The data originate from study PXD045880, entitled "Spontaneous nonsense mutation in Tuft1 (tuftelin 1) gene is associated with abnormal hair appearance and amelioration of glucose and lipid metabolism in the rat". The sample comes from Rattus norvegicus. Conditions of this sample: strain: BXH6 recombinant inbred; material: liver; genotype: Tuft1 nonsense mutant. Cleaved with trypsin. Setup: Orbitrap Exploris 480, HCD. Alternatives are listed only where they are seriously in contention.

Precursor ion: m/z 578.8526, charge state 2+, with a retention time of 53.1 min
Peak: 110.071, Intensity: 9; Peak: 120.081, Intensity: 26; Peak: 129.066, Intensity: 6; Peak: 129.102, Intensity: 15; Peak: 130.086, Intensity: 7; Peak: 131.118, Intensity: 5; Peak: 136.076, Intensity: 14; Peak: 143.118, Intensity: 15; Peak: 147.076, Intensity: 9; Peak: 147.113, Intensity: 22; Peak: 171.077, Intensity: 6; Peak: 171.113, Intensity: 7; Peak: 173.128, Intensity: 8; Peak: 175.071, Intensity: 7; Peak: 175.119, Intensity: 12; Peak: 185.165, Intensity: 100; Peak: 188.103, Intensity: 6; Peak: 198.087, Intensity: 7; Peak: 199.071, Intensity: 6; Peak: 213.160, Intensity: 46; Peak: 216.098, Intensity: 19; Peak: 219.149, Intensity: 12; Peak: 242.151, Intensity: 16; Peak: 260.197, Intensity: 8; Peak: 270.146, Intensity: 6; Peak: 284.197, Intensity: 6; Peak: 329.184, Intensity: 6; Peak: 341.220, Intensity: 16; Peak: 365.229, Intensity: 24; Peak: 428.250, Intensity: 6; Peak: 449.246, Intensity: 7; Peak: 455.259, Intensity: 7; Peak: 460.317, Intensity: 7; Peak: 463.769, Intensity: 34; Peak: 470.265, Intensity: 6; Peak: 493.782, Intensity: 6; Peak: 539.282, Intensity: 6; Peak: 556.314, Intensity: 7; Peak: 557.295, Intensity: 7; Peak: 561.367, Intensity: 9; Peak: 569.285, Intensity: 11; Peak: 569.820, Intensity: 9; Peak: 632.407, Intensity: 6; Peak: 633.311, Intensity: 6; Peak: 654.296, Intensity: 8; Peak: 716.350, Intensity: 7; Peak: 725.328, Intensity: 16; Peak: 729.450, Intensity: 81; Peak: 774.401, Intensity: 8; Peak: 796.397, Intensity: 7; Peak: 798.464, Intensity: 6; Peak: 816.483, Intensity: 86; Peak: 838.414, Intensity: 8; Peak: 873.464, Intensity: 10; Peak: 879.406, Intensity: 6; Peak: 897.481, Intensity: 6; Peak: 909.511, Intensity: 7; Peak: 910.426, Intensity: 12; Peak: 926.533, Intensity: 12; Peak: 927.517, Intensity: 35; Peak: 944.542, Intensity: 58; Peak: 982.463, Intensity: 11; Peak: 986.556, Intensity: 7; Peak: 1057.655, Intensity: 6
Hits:
- VLQSPATTVLK [99%]
PTMs: none
Chemical formula: C52H93N13O16
Calculated mass: 1155.6863 Da
Bonds covered: 7 of 10
From protein: Polyribonucleotide nucleotidyltransferase 1, mitochondrial (Pnpt1, G3V6G7)
Neutral mass: 1155.691 Da
Ion assignments: 129.102 = y1-H2O; 130.086 = y1-NH3; 147.113 = y1; 185.165 = a2; 188.103 = QS-CO internal; 198.087 = QS-H2O internal; 213.160 = b2; 216.098 = QS internal; 242.151 = LQ internal; 260.197 = y2; 270.146 = PAT internal; 329.184 = LQS internal; 341.220 = b3; 365.229 = y7++; 428.250 = b4; 460.317 = y4; 463.769 = y9-H2O++; 561.367 = y5; 729.450 = y7; 816.483 = y8; 926.533 = y9-H2O; 927.517 = y9-NH3; 944.542 = y9